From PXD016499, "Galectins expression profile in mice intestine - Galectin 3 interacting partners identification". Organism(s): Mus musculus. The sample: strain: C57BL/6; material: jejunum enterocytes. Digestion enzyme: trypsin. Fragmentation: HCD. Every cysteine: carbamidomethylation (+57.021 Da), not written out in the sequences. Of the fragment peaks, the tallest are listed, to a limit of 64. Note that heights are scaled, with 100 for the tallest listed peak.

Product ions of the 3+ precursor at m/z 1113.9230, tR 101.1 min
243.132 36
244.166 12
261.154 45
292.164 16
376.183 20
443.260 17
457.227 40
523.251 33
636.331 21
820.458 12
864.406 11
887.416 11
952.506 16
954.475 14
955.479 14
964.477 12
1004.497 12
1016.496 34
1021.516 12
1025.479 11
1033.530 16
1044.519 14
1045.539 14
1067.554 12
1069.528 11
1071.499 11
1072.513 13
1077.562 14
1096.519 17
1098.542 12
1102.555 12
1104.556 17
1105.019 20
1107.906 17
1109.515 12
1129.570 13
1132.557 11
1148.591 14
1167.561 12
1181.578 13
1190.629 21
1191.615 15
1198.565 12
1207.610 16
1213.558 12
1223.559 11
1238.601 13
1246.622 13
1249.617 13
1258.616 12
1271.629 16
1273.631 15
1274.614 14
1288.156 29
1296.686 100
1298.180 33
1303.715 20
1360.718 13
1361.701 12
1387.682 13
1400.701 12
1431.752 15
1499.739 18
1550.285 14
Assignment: (ac)-SIVDYKPSLDLLEQQHQLIQEALIFDNK
Confidence in the match: 0.40
Precursor neutral mass: 3338.747 Da
Peak annotations:
243.132: b2
261.154: y2
376.183: y3
457.227: b4
523.251: y4
636.331: y5
820.458: y7
1045.539: b9
1077.562: y9
1107.906: prec-H2O(3+)
1190.629: y10
1288.156: y22-NH3(2+)
1296.686: y22(2+)
1303.715: y11
1360.718: y23(2+)
1431.752: y12